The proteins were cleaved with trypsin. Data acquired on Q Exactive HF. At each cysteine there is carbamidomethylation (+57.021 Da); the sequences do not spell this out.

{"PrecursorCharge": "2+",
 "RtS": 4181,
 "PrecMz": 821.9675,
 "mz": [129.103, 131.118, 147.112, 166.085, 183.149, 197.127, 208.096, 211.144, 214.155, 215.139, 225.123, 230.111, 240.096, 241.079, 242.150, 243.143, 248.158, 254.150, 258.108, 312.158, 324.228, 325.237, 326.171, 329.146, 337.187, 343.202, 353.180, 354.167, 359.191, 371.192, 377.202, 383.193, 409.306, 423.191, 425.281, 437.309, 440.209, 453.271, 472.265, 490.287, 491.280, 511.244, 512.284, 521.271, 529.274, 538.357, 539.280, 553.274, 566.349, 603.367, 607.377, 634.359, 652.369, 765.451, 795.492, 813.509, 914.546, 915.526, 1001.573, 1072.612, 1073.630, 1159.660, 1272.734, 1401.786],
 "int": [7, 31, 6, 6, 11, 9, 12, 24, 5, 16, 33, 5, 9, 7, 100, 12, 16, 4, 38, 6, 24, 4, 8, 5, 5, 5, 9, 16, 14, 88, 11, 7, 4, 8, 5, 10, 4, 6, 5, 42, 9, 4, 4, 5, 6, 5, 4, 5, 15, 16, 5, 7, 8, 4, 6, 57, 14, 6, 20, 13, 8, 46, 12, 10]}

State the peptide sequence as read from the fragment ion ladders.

The 2+ precursor at m/z 821.9675 corresponds to a neutral mass of 1641.920 Da.

The y series goes from the C-terminus, and its starting value is water plus a proton (19.018):
y1 147.112: +128.094 = K
y2 248.158: +101.046 = T
y3 377.202: +129.044 = E
y4 490.287: +113.085 = L/I
y5 603.367: +113.080 = L/I
y7 813.509: +210.142 = a gap that could be L/I + P
y8 914.546: +101.037 = T
y9 1001.573: +87.027 = S
y10 1072.612: +71.039 = A
y11 1159.660: +87.048 = S
y12 1272.734: +113.074 = L/I
y13 1401.786: +129.052 = E
Spacing between the final y ion and MH+: 241.14 = a gap that could be L/I + Q

Start at 1.007 (a proton) and follow the b series from the N-terminus:
b2 242.150: +241.143 = a gap that could be L/I + Q
b3 371.192: +129.042 = E

These steps get as far as {241.143}ELSAST{210.142}LLETK, leaving the gaps open. Mass does not tell L from I, so L stands for either.

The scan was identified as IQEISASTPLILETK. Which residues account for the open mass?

IQ weighs 241.143, for the gap of 241.143.
PL weighs 210.137, for the gap of 210.142.
The whole peptide comes to 1641.919 Da, against 1641.920 measured.

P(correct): 0.99
Assignments:
y1-H2O 129.103
y1 147.112
int. PL-CO 183.149
int. PL 211.144
a2 214.155
b2-NH3 225.123
int. QE-CO 230.111
int. QE-H2O 240.096
b2 242.150
y2 248.158
int. QE 258.108
int. PLI 324.228
a3 343.202
b3-H2O 353.180
b3-NH3 354.167
y3-H2O 359.191
b3 371.192
y3 377.202
int. PLIL 437.309
y4 490.287
int. PLILE 566.349
y5 603.367
y7-H2O 795.492
y7 813.509
y8 914.546
y9 1001.573
y10 1072.612
y11 1159.660
y12 1272.734
y13 1401.786